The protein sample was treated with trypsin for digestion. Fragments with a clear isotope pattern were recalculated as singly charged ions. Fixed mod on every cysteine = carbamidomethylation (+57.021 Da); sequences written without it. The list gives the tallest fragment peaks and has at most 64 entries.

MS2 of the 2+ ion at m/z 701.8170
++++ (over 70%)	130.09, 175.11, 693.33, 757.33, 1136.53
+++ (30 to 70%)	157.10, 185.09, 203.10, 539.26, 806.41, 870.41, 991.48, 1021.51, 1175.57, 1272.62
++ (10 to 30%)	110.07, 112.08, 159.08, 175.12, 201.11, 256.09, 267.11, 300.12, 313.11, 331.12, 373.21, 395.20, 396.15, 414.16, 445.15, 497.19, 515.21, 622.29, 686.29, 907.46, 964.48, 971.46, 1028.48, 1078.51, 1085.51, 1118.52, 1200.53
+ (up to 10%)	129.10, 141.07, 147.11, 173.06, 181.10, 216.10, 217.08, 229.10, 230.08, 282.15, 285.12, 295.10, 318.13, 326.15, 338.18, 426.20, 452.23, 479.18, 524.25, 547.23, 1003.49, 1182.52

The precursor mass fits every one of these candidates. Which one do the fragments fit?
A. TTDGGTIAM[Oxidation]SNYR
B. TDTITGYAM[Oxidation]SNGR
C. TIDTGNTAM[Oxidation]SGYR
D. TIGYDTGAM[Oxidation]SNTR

Answer: A
Matched b and y ions by option: 13 for A, 5 for B, 3 for C and 1 for D.

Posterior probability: 99%
Matched peaks:
a2 175.11
y1 175.12
b2-H2O 185.09
b2 203.10
internal-GGT 216.10
internal-DGG 230.08
b3-H2O 300.12
b3 318.13
internal-TDGG 331.12
y2 338.18
b5-H2O 414.16
y3 452.23
b6-H2O 515.21
y4 539.26
y5-CH4SO 622.29
y5 686.29
y6-CH4SO 693.33
y6 757.33
y7-CH4SO 806.41
y7 870.41
y8-CH4SO 907.46
y9-CH4SO 964.48
y8 971.46
y10-CH4SO 1021.51
y9 1028.48
y10 1085.51
y11-CH4SO 1136.53
y11-H2O 1182.52
y11 1200.53